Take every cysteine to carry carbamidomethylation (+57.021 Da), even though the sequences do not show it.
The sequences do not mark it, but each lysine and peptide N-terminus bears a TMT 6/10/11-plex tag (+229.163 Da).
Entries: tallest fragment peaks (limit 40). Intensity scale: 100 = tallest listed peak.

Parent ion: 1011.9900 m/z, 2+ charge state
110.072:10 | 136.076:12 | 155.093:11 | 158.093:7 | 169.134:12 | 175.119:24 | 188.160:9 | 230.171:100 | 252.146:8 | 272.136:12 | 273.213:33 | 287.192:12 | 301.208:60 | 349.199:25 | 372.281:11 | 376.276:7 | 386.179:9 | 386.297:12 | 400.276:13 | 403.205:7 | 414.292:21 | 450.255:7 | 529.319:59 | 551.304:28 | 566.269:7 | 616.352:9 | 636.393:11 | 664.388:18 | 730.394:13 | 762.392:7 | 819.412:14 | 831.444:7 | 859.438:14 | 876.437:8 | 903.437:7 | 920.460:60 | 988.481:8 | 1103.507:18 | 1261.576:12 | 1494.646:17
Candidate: AIDSNEEDTGPVYNNR - high, 99%
Elemental formula: C81[13C]4H132N23[15N]O33
Calculated monoisotopic mass: 2021.9493 Da
Precursor error: +8.0 ppm
Bond coverage: 13 of 15
From protein: Voltage-dependent L-type calcium channel subunit alpha-1S (Cacna1s, Q02789)
Location: 1023-1038
Order taken from the database: P11-V12
Peak labels:
whole tag: 230.171
b1: 301.208
y8: 920.460
b3: 529.319
a1: 273.213
y1: 175.119
b2: 414.292
b8: 1103.507
y13: 1494.646
b6: 859.438
y7: 819.412
b5: 730.394
a2: 386.297
y2-NH3: 272.136
Imm-Y: 136.076
b10: 1261.576
b4: 616.352
y3-NH3: 386.179
b7: 988.481
y4: 566.269
y3: 403.205
a6: 831.444
y1-NH3: 158.093
y8-NH3: 903.437
y6: 762.392

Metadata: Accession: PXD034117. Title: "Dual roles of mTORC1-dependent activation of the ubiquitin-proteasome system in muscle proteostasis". The sample was obtained from Mus musculus. Sample details: material: skeletal muscle. Protease: trypsin. The measurements were made on Q Exactive HF.